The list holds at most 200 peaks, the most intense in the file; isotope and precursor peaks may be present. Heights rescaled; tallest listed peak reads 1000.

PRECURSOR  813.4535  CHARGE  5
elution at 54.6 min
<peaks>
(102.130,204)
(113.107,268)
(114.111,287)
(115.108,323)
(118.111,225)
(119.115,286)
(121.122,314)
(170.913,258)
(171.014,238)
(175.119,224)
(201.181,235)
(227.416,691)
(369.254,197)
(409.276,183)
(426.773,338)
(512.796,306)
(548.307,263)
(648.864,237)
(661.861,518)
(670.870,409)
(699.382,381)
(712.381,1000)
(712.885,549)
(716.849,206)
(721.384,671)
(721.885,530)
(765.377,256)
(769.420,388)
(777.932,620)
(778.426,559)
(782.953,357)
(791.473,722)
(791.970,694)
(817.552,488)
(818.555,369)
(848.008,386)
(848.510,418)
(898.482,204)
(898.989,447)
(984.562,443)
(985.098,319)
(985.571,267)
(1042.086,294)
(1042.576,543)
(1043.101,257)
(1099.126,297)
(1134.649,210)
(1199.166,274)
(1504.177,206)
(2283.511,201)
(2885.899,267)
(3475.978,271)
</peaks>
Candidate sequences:
1. [+304.2054]-K[+304.2054]DGN[+0.9840]ASGTTLLEALDC[+57.0215]ILPPTRPTDK[+304.2054]PLR (confidence 0.95)
Chemical formula: C156[13C]21H300N47[15N]3O55S
Error: -5.9 ppm
Share of listed intensity explained: 68%
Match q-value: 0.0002
Neutral mass: 4062.231 Da
Residues the ladder does not order: G3-N4, S6-T8, L11-E12, A13-L14, C16-I17, P19-D25, K26-L28
Fragment assignments: 175.119 (y1), 817.552 (y4), 409.276 (y4++), 791.473 (y11++), 848.008 (y12++), 984.562 (y14++), 1042.086 (y15++), 369.254 (b1++), 426.773 (b2++), 512.796 (b4++), 548.307 (b5++), 670.870 (b8++), 721.384 (b9++), 777.932 (b10++), 898.989 (b12++), 782.953 (y11-NH3++), 661.861 (b8-H2O++), 712.381 (b9-H2O++), 769.420 (b10-NH3++), 113.107 (reporter ion), 114.111 (reporter ion), 115.108 (reporter ion), 118.111 (reporter ion), 119.115 (reporter ion), 121.122 (reporter ion), 712.885 (b9-H2O++ iso1), 721.885 (b9++ iso1), 778.426 (b10++ iso1), 791.970 (y11++ iso1), 818.555 (y4 iso1), 848.510 (y12++ iso1)

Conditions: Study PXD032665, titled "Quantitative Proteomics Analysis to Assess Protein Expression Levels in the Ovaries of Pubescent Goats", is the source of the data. organism=Capra hircus. Recorded for this sample: strain: Anhui white goat; material: ovary; itraq mix: prepubertal and pubertal ovaries. Digestion of the proteins employed trypsin. The instrument was Q Exactive HF.